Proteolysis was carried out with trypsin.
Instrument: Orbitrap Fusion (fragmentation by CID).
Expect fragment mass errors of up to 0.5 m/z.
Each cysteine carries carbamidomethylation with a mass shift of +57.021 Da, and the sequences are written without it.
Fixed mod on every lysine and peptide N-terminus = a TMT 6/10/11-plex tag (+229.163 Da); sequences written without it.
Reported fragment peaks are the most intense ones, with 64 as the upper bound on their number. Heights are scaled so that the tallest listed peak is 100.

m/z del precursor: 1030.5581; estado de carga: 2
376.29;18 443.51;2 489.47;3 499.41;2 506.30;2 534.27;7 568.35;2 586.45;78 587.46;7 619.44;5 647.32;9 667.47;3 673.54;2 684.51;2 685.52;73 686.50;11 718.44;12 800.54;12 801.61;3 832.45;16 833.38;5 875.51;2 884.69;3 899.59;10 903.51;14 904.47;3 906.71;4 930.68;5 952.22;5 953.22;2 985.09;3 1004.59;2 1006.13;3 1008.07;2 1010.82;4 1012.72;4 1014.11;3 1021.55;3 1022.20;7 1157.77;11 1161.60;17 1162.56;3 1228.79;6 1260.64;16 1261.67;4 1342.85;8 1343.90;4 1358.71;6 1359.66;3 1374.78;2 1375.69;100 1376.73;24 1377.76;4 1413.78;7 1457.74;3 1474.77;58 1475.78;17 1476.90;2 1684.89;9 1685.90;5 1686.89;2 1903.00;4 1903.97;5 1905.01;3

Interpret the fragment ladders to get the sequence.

The precursor at m/z 1030.5581, charge 2+, has a neutral mass of 2059.102 Da.

y ions: C-terminus first, starting mass water plus a proton (19.018):
y1 376.29: +357.27 = K(+229.16)
y2 489.47: +113.18 = L/I
y3 586.45: +96.98 = P
y4 685.52: +99.07 = V
y5 800.54: +115.02 = D
y6 899.59: +99.05 = V
y8 1157.77: +258.18 = a gap consistent with E + E
y9 1228.79: +71.02 = A
y10 1342.85: +114.06 = N
y11 1413.78: +70.93 = A
Taking the last y ion from MH+ leaves 646.33 = an unresolved gap

Starting from a proton (1.007), the b series reads from the N-terminus:
b? 534.27: +533.26 = an unresolved gap
b? 647.32: +113.05 = L/I
b? 718.44: +71.12 = A
b? 832.45: +114.01 = N
b? 903.51: +71.06 = A
b? 1161.60: +258.09 = a gap consistent with E + E
b? 1260.64: +99.04 = V
b? 1375.69: +115.05 = D
b? 1474.77: +99.08 = V
b? 1684.89: +210.12 = tentatively L/I + P, order unknown
MH+ minus water minus the last b ion: 357.21 = K(+229.16)

Combined: [gap 533.26]LANA[gap 258.09]VDVPLK. These steps give only the mass of each gap. Each L may be isoleucine.

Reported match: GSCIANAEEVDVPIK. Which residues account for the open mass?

(tmt)-GSC(cam) accounts for the 533.26 gap (calc. 533.247).
EE accounts for the 258.09 gap (calc. 258.085).
Its calculated mass is 2059.103 Da, and the precursor gives 2059.102.

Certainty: 99%
Peak assignments:
ion	m/z
y1	376.29
y2	489.47
a3	506.30
b3	534.27
y3-H2O	568.35
y3	586.45
y3 13C	587.46
a4	619.44
b4	647.32
y4-H2O	667.47
y4	685.52
y4 13C	686.50
b5	718.44
y5	800.54
y5 13C	801.61
b6	832.45
b6 13C	833.38
a7	875.51
y6	899.59
b7	903.51
b7 13C	904.47
a8	1004.59
prec-H2O++	1021.55
y8	1157.77
b9	1161.60
b9 13C	1162.56
y9	1228.79
b10	1260.64
b10 13C	1261.67
y10	1342.85
y10 13C	1343.90
b11-NH3	1358.71
b11-NH3 13C	1359.66
b11	1375.69
b11 13C	1376.73
y11	1413.78
b12-NH3	1457.74
b12	1474.77
b12 13C	1475.78
b14	1684.89
b14 13C	1685.90